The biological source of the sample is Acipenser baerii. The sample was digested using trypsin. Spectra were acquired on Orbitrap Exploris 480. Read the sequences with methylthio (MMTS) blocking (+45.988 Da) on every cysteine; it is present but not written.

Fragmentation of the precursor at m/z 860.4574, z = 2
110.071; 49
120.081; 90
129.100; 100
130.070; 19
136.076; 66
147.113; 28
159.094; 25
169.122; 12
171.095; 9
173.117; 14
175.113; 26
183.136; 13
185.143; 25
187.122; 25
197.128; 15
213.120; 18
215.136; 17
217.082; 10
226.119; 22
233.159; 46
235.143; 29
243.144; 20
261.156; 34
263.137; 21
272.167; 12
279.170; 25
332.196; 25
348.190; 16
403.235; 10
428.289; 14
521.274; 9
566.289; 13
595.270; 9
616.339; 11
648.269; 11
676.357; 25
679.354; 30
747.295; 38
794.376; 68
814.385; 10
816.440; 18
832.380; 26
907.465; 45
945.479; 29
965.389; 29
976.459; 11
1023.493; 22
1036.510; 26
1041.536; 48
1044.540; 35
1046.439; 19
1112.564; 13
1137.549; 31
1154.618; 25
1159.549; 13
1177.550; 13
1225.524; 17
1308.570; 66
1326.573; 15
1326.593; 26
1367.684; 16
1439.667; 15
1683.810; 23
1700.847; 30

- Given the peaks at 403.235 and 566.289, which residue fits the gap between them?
  Between the peaks lies a gap of 163.054, matching tyrosine (Y), for which the residue mass is 163.063.

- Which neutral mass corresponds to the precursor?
  That works out to 1718.900 Da: (m/z − 1.00728) × 2.

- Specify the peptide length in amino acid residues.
  15 residues in total.

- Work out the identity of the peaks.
  120.081 F immonium | 136.076 Y immonium | 110.071 H immonium | 1041.536 y9 | 1044.540 b9 | 261.156 b2 | 945.479 b8 | 676.357 y6 | 332.196 b3 | 1154.618 y10 | 816.440 b7 | 348.190 y3 | 566.289 b5 | 403.235 b4 | 521.274 y9²⁺

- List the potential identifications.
  LFAAYLHEVSQINKS
P(correct): 0.99

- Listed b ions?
  b2, b3, b4, b5, b7, b8 and b9.

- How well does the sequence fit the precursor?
  The mass error is +0.6 ppm, as the calculated m/z is 860.4569.